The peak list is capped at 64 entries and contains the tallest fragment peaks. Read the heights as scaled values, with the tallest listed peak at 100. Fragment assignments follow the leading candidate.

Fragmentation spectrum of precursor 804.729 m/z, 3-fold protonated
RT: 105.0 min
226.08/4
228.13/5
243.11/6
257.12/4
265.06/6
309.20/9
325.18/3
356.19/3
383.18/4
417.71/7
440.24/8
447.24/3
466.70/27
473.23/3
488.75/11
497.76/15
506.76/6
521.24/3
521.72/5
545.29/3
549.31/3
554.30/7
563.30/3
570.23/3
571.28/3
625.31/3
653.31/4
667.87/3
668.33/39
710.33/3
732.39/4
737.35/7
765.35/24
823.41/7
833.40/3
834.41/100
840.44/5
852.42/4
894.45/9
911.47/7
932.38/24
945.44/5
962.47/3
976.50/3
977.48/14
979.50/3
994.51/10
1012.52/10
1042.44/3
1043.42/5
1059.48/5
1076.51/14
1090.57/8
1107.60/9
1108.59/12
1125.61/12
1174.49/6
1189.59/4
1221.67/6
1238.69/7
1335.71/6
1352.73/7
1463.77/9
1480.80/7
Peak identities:
| m/z | ion |
|---|---|
| 228.13 | int(LN) |
| 243.11 | int(NQ) |
| 257.12 | b3 |
| 265.06 | int(PS[Phospho]) |
| 309.20 | y2 |
| 356.19 | int(LNQ) |
| 417.71 | y7-H3PO4++ |
| 440.24 | y3 |
| 447.24 | b9-H2O++ |
| 466.70 | y7++ |
| 497.76 | b10-H2O++ |
| 506.76 | b10++ |
| 521.72 | y8-H2O++ |
| 554.30 | b11-H2O++ |
| 563.30 | b11++ |
| 571.28 | y4 |
| 653.31 | b6-NH3 |
| 667.87 | b13-H2O++ |
| 668.33 | y5 |
| 710.33 | b7-NH3 |
| 732.39 | b14-NH3++ |
| 737.35 | y6-H3PO4 |
| 823.41 | b8-NH3 |
| 834.41 | y7-H3PO4 |
| 840.44 | b8 |
| 894.45 | b9-NH3 |
| 911.47 | b9 |
| 932.38 | y7 |
| 962.47 | y8-H3PO4 |
| 994.51 | b10-H2O |
| 1012.52 | b10 |
| 1042.44 | y8-H2O |
| 1043.42 | y8-NH3 |
| 1076.51 | y9-H3PO4 |
| 1107.60 | b11-H2O |
| 1108.59 | b11-NH3 |
| 1125.61 | b11 |
| 1174.49 | y9 |
| 1189.59 | y10-H3PO4 |
| 1221.67 | b12-NH3 |
| 1238.69 | b12 |
| 1335.71 | b13-NH3 |
| 1352.73 | b13 |
| 1463.77 | b14-NH3 |
| 1480.80 | b14 |
Best candidate: QGAIYHGLATLLNQPS[Phospho]PMMQR[Label:13C(6)]
Confidence: 99%
Mods: phosphorylation on S16 and a heavy SILAC label on R21; Elemental formula: C95[13C]6H165N30O32PS2; Monoisotopic mass: 2411.1587 Da; Share of listed intensity explained: 81%; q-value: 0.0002; Protein's organism: Homo sapiens

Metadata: Organism: Homo sapiens. Experimental condition: strain: Jurkat (CD22BBz CAR clone) co-incubated with NALM6; material: cells; time: 15 min co-incubation; extract: phosphopeptides (TiO2 and Fe-NTA enrichment); fraction: high pH fraction 6. Digestion of the proteins employed trypsin. Fragmentation was carried out by HCD, with Q Exactive HF-X as the instrument.